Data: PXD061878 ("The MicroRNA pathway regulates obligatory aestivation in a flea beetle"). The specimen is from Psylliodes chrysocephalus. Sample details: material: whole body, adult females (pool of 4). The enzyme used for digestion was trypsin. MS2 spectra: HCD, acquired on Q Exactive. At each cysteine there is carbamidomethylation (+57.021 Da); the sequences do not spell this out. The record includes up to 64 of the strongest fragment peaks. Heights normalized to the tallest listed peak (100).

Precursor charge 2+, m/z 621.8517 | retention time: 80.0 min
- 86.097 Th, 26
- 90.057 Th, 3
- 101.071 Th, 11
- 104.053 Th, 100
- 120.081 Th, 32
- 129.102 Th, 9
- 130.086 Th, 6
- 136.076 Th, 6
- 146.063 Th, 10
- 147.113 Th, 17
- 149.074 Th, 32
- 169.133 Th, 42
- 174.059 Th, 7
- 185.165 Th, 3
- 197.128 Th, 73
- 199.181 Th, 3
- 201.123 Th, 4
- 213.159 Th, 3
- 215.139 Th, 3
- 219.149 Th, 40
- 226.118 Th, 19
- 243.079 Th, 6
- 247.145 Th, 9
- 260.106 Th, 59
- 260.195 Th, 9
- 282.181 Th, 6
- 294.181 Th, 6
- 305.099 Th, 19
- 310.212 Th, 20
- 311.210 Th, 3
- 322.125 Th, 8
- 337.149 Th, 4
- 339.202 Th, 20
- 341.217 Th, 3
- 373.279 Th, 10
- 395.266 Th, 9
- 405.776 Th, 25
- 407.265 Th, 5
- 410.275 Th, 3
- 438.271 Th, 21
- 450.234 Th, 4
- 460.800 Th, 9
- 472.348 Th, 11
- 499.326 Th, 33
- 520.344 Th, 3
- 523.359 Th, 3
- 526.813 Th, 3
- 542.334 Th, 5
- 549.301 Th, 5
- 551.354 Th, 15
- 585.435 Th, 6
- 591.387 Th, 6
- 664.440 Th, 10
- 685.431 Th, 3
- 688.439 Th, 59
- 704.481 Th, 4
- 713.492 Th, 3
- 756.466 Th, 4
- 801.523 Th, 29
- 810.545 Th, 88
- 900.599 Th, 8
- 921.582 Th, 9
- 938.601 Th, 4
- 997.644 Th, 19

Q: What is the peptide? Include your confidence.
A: (+42.01)-MMQPQIVLLK (0.99)

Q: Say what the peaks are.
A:
  86.097 immonium L/I
  101.071 immonium Q
  104.053 immonium M
  129.102 y_1-18
  130.086 y_1-17
  146.063 a_1
  147.113 y_1
  174.059 b_1
  260.195 y_2
  305.099 b_2
  339.202 int PQI
  341.217 int QIV
  373.279 y_3
  405.776 y_7^2+
  438.271 int PQIV
  472.348 y_4
  526.813 y_9-17^2+
  551.354 int PQIVL
  585.435 y_5
  664.440 int PQIVLL
  713.492 y_6
  810.545 y_7
  921.582 y_8-17
  938.601 y_8

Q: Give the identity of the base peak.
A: Assignment for m/z 104.053: immonium M, i.e. the immonium ion of methionine.

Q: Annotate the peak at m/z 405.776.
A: The peak at m/z 405.776 is y_7^2+: the last 7 residues (PQIVLLK), charge 2+.